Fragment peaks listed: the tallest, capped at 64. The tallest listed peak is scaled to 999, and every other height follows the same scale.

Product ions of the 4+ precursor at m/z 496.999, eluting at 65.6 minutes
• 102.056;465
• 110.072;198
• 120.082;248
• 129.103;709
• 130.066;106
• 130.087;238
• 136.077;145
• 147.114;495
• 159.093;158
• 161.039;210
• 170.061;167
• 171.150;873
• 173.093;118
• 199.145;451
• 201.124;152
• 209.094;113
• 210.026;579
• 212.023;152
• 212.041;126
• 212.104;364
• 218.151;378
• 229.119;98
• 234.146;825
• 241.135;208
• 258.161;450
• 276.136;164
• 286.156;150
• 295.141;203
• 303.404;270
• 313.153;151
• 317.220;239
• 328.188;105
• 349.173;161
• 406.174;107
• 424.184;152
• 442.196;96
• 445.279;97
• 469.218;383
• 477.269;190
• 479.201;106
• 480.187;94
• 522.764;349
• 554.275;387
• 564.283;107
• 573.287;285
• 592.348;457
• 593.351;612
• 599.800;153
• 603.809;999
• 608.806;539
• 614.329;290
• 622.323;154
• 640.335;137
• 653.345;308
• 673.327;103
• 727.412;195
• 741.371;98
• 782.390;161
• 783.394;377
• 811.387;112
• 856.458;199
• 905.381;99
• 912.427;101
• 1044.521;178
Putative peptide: VVEPNTEATGMELHKDSK (prob. 0.99)
Calculated monoisotopic mass: 1983.9572 Da; Bonds covered: 13 of 17; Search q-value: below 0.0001; Neutral mass: 1983.967 Da
Peaks accounted for:
• 102.056;465 = immonium E
• 110.072;198 = immonium H
• 120.082;248 = ?
• 129.103;709 = y1-H2O
• 130.066;106 = ?
• 130.087;238 = y1-NH3
• 136.077;145 = ?
• 147.114;495 = y1
• 159.093;158 = ?
• 161.039;210 = ?
• 170.061;167 = ?
• 171.150;873 = a2
• 173.093;118 = ?
• 199.145;451 = b2
• 201.124;152 = ?
• 209.094;113 = ?
• 210.026;579 = ?
• 212.023;152 = ?
• 212.041;126 = ?
• 212.104;364 = ?
• 218.151;378 = ?
• 229.119;98 = ?
• 234.146;825 = y2
• 241.135;208 = ?
• 258.161;450 = ?
• 276.136;164 = ?
• 286.156;150 = y7+++
• 295.141;203 = internal PNT-H2O
• 303.404;270 = ?
• 313.153;151 = internal PNT
• 317.220;239 = ?
• 328.188;105 = b3
• 349.173;161 = y3
• 406.174;107 = ?
• 424.184;152 = ?
• 442.196;96 = internal EPNT
• 445.279;97 = ?
• 469.218;383 = ?
• 477.269;190 = y4
• 479.201;106 = ?
• 480.187;94 = ?
• 522.764;349 = y9++
• 554.275;387 = ?
• 564.283;107 = y10-H2O++
• 573.287;285 = y10++
• 592.348;457 = ?
• 593.351;612 = ?
• 599.800;153 = y11-H2O++
• 603.809;999 = ?
• 608.806;539 = y11++
• 614.329;290 = y5
• 622.323;154 = b6-H2O
• 640.335;137 = b6
• 653.345;308 = ?
• 673.327;103 = y12++
• 727.412;195 = y6
• 741.371;98 = ?
• 782.390;161 = ?
• 783.394;377 = ?
• 811.387;112 = ?
• 856.458;199 = y7
• 905.381;99 = ?
• 912.427;101 = ?
• 1044.521;178 = y9

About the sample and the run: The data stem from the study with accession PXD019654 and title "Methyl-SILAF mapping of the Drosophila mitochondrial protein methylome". Taxonomy: Drosophila melanogaster. The sample was digested using trypsin. Fragmented using HCD.